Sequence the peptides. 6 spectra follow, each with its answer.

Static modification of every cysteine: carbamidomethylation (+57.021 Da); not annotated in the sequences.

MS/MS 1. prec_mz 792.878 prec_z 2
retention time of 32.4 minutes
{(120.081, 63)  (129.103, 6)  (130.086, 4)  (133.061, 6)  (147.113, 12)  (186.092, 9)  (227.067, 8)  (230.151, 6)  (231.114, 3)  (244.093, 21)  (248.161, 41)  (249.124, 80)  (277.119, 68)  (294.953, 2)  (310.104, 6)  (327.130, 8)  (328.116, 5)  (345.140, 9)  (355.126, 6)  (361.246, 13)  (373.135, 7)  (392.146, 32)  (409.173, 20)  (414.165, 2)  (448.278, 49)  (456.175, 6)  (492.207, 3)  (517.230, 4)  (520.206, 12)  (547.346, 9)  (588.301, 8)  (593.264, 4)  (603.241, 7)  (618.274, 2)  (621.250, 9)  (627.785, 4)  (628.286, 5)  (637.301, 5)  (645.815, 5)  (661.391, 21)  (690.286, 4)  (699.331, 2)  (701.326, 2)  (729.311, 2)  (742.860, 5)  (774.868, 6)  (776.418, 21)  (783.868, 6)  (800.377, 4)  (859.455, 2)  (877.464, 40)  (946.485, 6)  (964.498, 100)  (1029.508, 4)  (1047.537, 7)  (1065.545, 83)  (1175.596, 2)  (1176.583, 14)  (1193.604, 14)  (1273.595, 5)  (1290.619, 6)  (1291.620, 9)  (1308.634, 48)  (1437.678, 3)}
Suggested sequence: FEDQTSTDNVSITK
Match confidence: 0.99
Mods: none
Intensity explained: 87%
Residues the ladder does not order: none
Peak annotations:
{(120.081, 63)[imm. F]  (129.103, 6)[y1-H2O+]  (130.086, 4)[y1-NH3+]  (133.061, 6)[unknown]  (147.113, 12)[y1+]  (186.092, 9)[unknown]  (227.067, 8)[unknown]  (230.151, 6)[y2-H2O+]  (231.114, 3)[unknown]  (244.093, 21)[internal DQ]  (248.161, 41)[y2+]  (249.124, 80)[a2+]  (277.119, 68)[b2+]  (294.953, 2)[unknown]  (310.104, 6)[unknown]  (327.130, 8)[internal DQT-H2O]  (328.116, 5)[unknown]  (345.140, 9)[internal DQT]  (355.126, 6)[internal EDQ-H2O]  (361.246, 13)[y3+]  (373.135, 7)[internal EDQ]  (392.146, 32)[b3+]  (409.173, 20)[unknown]  (414.165, 2)[unknown]  (448.278, 49)[y4+]  (456.175, 6)[unknown]  (492.207, 3)[a4+]  (517.230, 4)[unknown]  (520.206, 12)[b4+]  (547.346, 9)[y5+]  (588.301, 8)[y11-H2O++]  (593.264, 4)[unknown]  (603.241, 7)[b5-H2O+]  (618.274, 2)[unknown]  (621.250, 9)[b5+]  (627.785, 4)[unknown]  (628.286, 5)[unknown]  (637.301, 5)[unknown]  (645.815, 5)[y12-H2O++]  (661.391, 21)[y6+]  (690.286, 4)[unknown]  (699.331, 2)[unknown]  (701.326, 2)[unknown]  (729.311, 2)[unknown]  (742.860, 5)[unknown]  (774.868, 6)[unknown]  (776.418, 21)[y7+]  (783.868, 6)[p-H2O++]  (800.377, 4)[unknown]  (859.455, 2)[y8-H2O+]  (877.464, 40)[y8+]  (946.485, 6)[y9-H2O+]  (964.498, 100)[y9+]  (1029.508, 4)[unknown]  (1047.537, 7)[y10-H2O+]  (1065.545, 83)[y10+]  (1175.596, 2)[y11-H2O+]  (1176.583, 14)[y11-NH3+]  (1193.604, 14)[y11+]  (1273.595, 5)[unknown]  (1290.619, 6)[y12-H2O+]  (1291.620, 9)[y12-H2O+ 13C]  (1308.634, 48)[y12+]  (1437.678, 3)[y13+]}

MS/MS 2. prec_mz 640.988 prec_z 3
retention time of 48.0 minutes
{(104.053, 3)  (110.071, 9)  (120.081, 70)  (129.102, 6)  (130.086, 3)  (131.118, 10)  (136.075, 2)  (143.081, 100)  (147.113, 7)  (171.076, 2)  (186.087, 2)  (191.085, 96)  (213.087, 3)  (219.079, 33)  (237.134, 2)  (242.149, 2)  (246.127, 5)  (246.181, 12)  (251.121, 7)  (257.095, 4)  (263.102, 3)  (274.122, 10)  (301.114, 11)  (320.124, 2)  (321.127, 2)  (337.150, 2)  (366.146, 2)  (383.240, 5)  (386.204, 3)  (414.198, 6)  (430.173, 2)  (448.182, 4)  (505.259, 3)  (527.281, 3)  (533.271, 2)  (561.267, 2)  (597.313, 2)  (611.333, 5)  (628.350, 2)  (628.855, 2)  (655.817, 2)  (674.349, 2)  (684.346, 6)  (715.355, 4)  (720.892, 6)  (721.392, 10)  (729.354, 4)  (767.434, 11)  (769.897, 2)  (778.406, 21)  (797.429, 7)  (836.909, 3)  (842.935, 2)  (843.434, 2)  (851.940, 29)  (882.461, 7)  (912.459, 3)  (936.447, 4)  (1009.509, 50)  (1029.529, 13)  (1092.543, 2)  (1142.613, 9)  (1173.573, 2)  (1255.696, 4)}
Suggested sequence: SMFN[+0.9840]GQLLFDRPMHVK
Match confidence: 0.95
Mods: deamidation on N4
Intensity explained: 62%
Residues the ladder does not order: S1-M2, G5-Q6, P12-M13
Peak annotations:
{(104.053, 3)[imm. M]  (110.071, 9)[imm. H]  (120.081, 70)[imm. F]  (129.102, 6)[y1-H2O+]  (130.086, 3)[y1-NH3+]  (131.118, 10)[unknown]  (136.075, 2)[unknown]  (143.081, 100)[unknown]  (147.113, 7)[y1+]  (171.076, 2)[unknown]  (186.087, 2)[internal GQ]  (191.085, 96)[a2+]  (213.087, 3)[unknown]  (219.079, 33)[b2+]  (237.134, 2)[internal HV]  (242.149, 2)[internal QL]  (246.127, 5)[unknown]  (246.181, 12)[y2+]  (251.121, 7)[unknown]  (257.095, 4)[unknown]  (263.102, 3)[internal FN[+0.9840]]  (274.122, 10)[unknown]  (301.114, 11)[internal N[+0.9840]GQ]  (320.124, 2)[internal FN[+0.9840]G]  (321.127, 2)[unknown]  (337.150, 2)[unknown]  (366.146, 2)[b3+]  (383.240, 5)[y3+]  (386.204, 3)[unknown]  (414.198, 6)[internal N[+0.9840]GQL]  (430.173, 2)[unknown]  (448.182, 4)[internal FN[+0.9840]GQ]  (505.259, 3)[unknown]  (527.281, 3)[unknown]  (533.271, 2)[unknown]  (561.267, 2)[unknown]  (597.313, 2)[unknown]  (611.333, 5)[y5+]  (628.350, 2)[y10++]  (628.855, 2)[y10++ 13C]  (655.817, 2)[b11++]  (674.349, 2)[unknown]  (684.346, 6)[unknown]  (715.355, 4)[unknown]  (720.892, 6)[y12++]  (721.392, 10)[y12++ 13C]  (729.354, 4)[unknown]  (767.434, 11)[y6+]  (769.897, 2)[y13-NH3++]  (778.406, 21)[y13++]  (797.429, 7)[unknown]  (836.909, 3)[unknown]  (842.935, 2)[y14-H2O++]  (843.434, 2)[y14-NH3++]  (851.940, 29)[y14++]  (882.461, 7)[y7+]  (912.459, 3)[unknown]  (936.447, 4)[unknown]  (1009.509, 50)[unknown]  (1029.529, 13)[y8+]  (1092.543, 2)[unknown]  (1142.613, 9)[y9+]  (1173.573, 2)[unknown]  (1255.696, 4)[y10+]}

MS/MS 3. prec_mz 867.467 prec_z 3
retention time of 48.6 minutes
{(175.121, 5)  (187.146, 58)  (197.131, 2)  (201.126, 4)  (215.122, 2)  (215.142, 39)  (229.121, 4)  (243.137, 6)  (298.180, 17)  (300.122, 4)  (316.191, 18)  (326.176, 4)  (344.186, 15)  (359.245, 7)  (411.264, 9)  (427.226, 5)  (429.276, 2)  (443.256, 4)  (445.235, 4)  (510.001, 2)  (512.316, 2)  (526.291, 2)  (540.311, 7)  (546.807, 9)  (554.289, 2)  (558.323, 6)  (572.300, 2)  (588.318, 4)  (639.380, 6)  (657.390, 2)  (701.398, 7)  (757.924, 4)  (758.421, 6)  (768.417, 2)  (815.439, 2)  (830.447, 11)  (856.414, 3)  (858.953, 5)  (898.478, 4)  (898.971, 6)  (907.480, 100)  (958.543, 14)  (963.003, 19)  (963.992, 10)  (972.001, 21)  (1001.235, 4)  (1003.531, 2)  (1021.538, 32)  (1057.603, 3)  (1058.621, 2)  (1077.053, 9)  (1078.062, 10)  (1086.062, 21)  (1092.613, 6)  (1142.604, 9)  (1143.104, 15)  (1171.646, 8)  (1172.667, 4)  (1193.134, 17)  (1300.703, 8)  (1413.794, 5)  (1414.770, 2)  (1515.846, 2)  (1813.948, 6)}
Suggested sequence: TITLEVEPSDTIENVKAKIQDKE
Match confidence: 0.90
Mods: none
Intensity explained: 41%
Residues the ladder does not order: T1-I2, E7-D10, I12-E13, V15-E23
Peak annotations:
{(175.121, 5)[unknown]  (187.146, 58)[a2+]  (197.131, 2)[b2-H2O+]  (201.126, 4)[unknown]  (215.122, 2)[unknown]  (215.142, 39)[b2+]  (229.121, 4)[unknown]  (243.137, 6)[unknown]  (298.180, 17)[b3-H2O+]  (300.122, 4)[internal PSD]  (316.191, 18)[b3+]  (326.176, 4)[internal VEP]  (344.186, 15)[internal TLE]  (359.245, 7)[unknown]  (411.264, 9)[b4-H2O+]  (427.226, 5)[unknown]  (429.276, 2)[b4+]  (443.256, 4)[internal TLEV]  (445.235, 4)[unknown]  (510.001, 2)[unknown]  (512.316, 2)[unknown]  (526.291, 2)[unknown]  (540.311, 7)[b5-H2O+]  (546.807, 9)[unknown]  (554.289, 2)[unknown]  (558.323, 6)[b5+]  (572.300, 2)[unknown]  (588.318, 4)[unknown]  (639.380, 6)[b6-H2O+]  (657.390, 2)[b6+]  (701.398, 7)[unknown]  (757.924, 4)[unknown]  (758.421, 6)[y13++]  (768.417, 2)[b7-H2O+]  (815.439, 2)[unknown]  (830.447, 11)[unknown]  (856.414, 3)[unknown]  (858.953, 5)[unknown]  (898.478, 4)[unknown]  (898.971, 6)[y16-H2O++]  (907.480, 100)[unknown]  (958.543, 14)[unknown]  (963.003, 19)[unknown]  (963.992, 10)[y17-NH3++]  (972.001, 21)[unknown]  (1001.235, 4)[unknown]  (1003.531, 2)[unknown]  (1021.538, 32)[unknown]  (1057.603, 3)[unknown]  (1058.621, 2)[y9+]  (1077.053, 9)[unknown]  (1078.062, 10)[y19-NH3++]  (1086.062, 21)[unknown]  (1092.613, 6)[unknown]  (1142.604, 9)[unknown]  (1143.104, 15)[y20++]  (1171.646, 8)[unknown]  (1172.667, 4)[y10+]  (1193.134, 17)[unknown]  (1300.703, 8)[p++]  (1413.794, 5)[unknown]  (1414.770, 2)[y12+]  (1515.846, 2)[y13+]  (1813.948, 6)[unknown]}

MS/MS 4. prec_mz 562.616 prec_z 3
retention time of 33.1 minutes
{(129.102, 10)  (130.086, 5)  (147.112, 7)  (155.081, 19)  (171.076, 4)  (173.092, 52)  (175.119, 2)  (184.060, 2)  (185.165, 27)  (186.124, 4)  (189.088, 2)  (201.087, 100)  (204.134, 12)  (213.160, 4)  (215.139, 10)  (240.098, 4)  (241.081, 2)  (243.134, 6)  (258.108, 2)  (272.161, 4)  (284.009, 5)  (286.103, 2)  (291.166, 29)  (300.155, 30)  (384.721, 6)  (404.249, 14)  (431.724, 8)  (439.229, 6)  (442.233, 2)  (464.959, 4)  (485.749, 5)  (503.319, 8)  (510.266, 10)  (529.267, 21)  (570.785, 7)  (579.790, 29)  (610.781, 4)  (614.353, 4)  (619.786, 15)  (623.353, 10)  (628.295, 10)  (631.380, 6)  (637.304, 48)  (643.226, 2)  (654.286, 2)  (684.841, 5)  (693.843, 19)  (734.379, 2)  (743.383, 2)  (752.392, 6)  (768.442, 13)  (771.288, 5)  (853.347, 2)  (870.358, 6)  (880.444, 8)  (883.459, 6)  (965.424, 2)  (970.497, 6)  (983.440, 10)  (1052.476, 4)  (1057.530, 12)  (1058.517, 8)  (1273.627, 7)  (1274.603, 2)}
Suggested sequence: EVIWTSSDHQVLSGK
Match confidence: 0.90
Mods: none
Intensity explained: 31%
Residues the ladder does not order: E1-W4
Peak annotations:
{(129.102, 10)[y1-H2O+]  (130.086, 5)[y1-NH3+]  (147.112, 7)[y1+]  (155.081, 19)[unknown]  (171.076, 4)[unknown]  (173.092, 52)[unknown]  (175.119, 2)[unknown]  (184.060, 2)[unknown]  (185.165, 27)[unknown]  (186.124, 4)[y2-H2O+]  (189.088, 2)[unknown]  (201.087, 100)[unknown]  (204.134, 12)[y2+]  (213.160, 4)[unknown]  (215.139, 10)[unknown]  (240.098, 4)[unknown]  (241.081, 2)[unknown]  (243.134, 6)[unknown]  (258.108, 2)[unknown]  (272.161, 4)[unknown]  (284.009, 5)[unknown]  (286.103, 2)[unknown]  (291.166, 29)[y3+]  (300.155, 30)[unknown]  (384.721, 6)[y7++]  (404.249, 14)[y4+]  (431.724, 8)[unknown]  (439.229, 6)[unknown]  (442.233, 2)[y8++]  (464.959, 4)[unknown]  (485.749, 5)[y9++]  (503.319, 8)[y5+]  (510.266, 10)[b4-H2O+]  (529.267, 21)[y10++]  (570.785, 7)[y11-H2O++]  (579.790, 29)[y11++]  (610.781, 4)[unknown]  (614.353, 4)[y6-NH3+]  (619.786, 15)[unknown]  (623.353, 10)[unknown]  (628.295, 10)[unknown]  (631.380, 6)[y6+]  (637.304, 48)[unknown]  (643.226, 2)[unknown]  (654.286, 2)[unknown]  (684.841, 5)[unknown]  (693.843, 19)[unknown]  (734.379, 2)[unknown]  (743.383, 2)[unknown]  (752.392, 6)[unknown]  (768.442, 13)[y7+]  (771.288, 5)[unknown]  (853.347, 2)[unknown]  (870.358, 6)[unknown]  (880.444, 8)[unknown]  (883.459, 6)[y8+]  (965.424, 2)[unknown]  (970.497, 6)[y9+]  (983.440, 10)[unknown]  (1052.476, 4)[unknown]  (1057.530, 12)[y10+]  (1058.517, 8)[unknown]  (1273.627, 7)[unknown]  (1274.603, 2)[unknown]}

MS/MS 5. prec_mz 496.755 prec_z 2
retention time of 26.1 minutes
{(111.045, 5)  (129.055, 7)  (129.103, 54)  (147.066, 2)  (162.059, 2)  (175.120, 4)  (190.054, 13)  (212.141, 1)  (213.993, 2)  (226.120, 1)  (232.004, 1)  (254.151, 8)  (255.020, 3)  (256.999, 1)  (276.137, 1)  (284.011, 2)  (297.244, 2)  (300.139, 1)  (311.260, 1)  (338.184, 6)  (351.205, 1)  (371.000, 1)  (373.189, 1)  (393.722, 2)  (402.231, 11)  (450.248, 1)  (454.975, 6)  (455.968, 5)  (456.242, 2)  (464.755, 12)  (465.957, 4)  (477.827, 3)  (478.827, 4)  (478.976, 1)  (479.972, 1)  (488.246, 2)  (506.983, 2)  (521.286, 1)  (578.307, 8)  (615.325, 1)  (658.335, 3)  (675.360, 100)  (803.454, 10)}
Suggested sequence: [+42.0106]-M[+15.9949]KPGAFQR
Match confidence: 0.99
Mods: acetylation on the N-terminus and oxidation on M1
Intensity explained: 63%
Residues the ladder does not order: F6-Q7
Peak annotations:
{(111.045, 5)[unknown]  (129.055, 7)[unknown]  (129.103, 54)[unknown]  (147.066, 2)[unknown]  (162.059, 2)[a1+]  (175.120, 4)[y1+]  (190.054, 13)[b1+]  (212.141, 1)[unknown]  (213.993, 2)[unknown]  (226.120, 1)[internal PGA]  (232.004, 1)[unknown]  (254.151, 8)[b2-CH4SO+]  (255.020, 3)[unknown]  (256.999, 1)[unknown]  (276.137, 1)[internal FQ]  (284.011, 2)[unknown]  (297.244, 2)[unknown]  (300.139, 1)[b2-H2O+]  (311.260, 1)[unknown]  (338.184, 6)[y6++]  (351.205, 1)[b3-CH4SO+]  (371.000, 1)[unknown]  (373.189, 1)[internal PGAF]  (393.722, 2)[y7-NH3++]  (402.231, 11)[y7++]  (450.248, 1)[y3+]  (454.975, 6)[unknown]  (455.968, 5)[unknown]  (456.242, 2)[unknown]  (464.755, 12)[p-CH4SO++]  (465.957, 4)[unknown]  (477.827, 3)[unknown]  (478.827, 4)[unknown]  (478.976, 1)[unknown]  (479.972, 1)[unknown]  (488.246, 2)[p-NH3++]  (506.983, 2)[unknown]  (521.286, 1)[y4+]  (578.307, 8)[y5+]  (615.325, 1)[unknown]  (658.335, 3)[y6-NH3+]  (675.360, 100)[y6+]  (803.454, 10)[y7+]}

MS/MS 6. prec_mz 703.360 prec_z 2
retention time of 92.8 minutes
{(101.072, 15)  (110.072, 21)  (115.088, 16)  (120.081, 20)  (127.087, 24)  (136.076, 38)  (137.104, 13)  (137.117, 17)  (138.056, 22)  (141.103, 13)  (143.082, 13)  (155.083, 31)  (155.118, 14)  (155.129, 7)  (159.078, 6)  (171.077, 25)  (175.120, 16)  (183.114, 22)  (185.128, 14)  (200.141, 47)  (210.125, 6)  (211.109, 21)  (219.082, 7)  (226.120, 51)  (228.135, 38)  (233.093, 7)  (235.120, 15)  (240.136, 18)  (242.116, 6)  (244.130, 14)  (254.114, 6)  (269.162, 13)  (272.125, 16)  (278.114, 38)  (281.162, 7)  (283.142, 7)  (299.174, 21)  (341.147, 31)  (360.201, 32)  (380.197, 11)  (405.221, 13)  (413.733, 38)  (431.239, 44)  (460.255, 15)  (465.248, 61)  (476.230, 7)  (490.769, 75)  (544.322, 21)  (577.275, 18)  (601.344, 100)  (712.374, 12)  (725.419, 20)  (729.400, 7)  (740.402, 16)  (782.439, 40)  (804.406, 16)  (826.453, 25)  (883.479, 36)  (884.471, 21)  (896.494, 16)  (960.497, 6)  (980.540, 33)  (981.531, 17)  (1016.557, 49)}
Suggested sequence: [+42.0106]-GAPGTPGPQGIAGQR
Match confidence: 0.90
Mods: acetylation on the N-terminus
Intensity explained: 42%
Residues the ladder does not order: G1-A2, P3-T5, G13-Q14
Peak annotations:
{(101.072, 15)[imm. Q]  (110.072, 21)[unknown]  (115.088, 16)[unknown]  (120.081, 20)[unknown]  (127.087, 24)[unknown]  (136.076, 38)[unknown]  (137.104, 13)[unknown]  (137.117, 17)[unknown]  (138.056, 22)[unknown]  (141.103, 13)[unknown]  (143.082, 13)[a2+]  (155.083, 31)[unknown]  (155.118, 14)[unknown]  (155.129, 7)[unknown]  (159.078, 6)[unknown]  (171.077, 25)[b2+]  (175.120, 16)[y1+]  (183.114, 22)[unknown]  (185.128, 14)[unknown]  (200.141, 47)[unknown]  (210.125, 6)[unknown]  (211.109, 21)[unknown]  (219.082, 7)[unknown]  (226.120, 51)[internal APG]  (228.135, 38)[unknown]  (233.093, 7)[unknown]  (235.120, 15)[unknown]  (240.136, 18)[a3+]  (242.116, 6)[unknown]  (244.130, 14)[unknown]  (254.114, 6)[unknown]  (269.162, 13)[unknown]  (272.125, 16)[unknown]  (278.114, 38)[unknown]  (281.162, 7)[unknown]  (283.142, 7)[internal GPQ]  (299.174, 21)[internal QGI]  (341.147, 31)[unknown]  (360.201, 32)[y3+]  (380.197, 11)[internal PGPQ]  (405.221, 13)[y8-NH3++]  (413.733, 38)[y8++]  (431.239, 44)[y4+]  (460.255, 15)[unknown]  (465.248, 61)[unknown]  (476.230, 7)[unknown]  (490.769, 75)[y10++]  (544.322, 21)[y5+]  (577.275, 18)[unknown]  (601.344, 100)[y6+]  (712.374, 12)[y7-NH3+]  (725.419, 20)[unknown]  (729.400, 7)[y7+]  (740.402, 16)[unknown]  (782.439, 40)[unknown]  (804.406, 16)[unknown]  (826.453, 25)[y8+]  (883.479, 36)[y9+]  (884.471, 21)[unknown]  (896.494, 16)[unknown]  (960.497, 6)[unknown]  (980.540, 33)[y10+]  (981.531, 17)[unknown]  (1016.557, 49)[unknown]}

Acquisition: Sample organism: Homo sapiens. Fragmentation: HCD.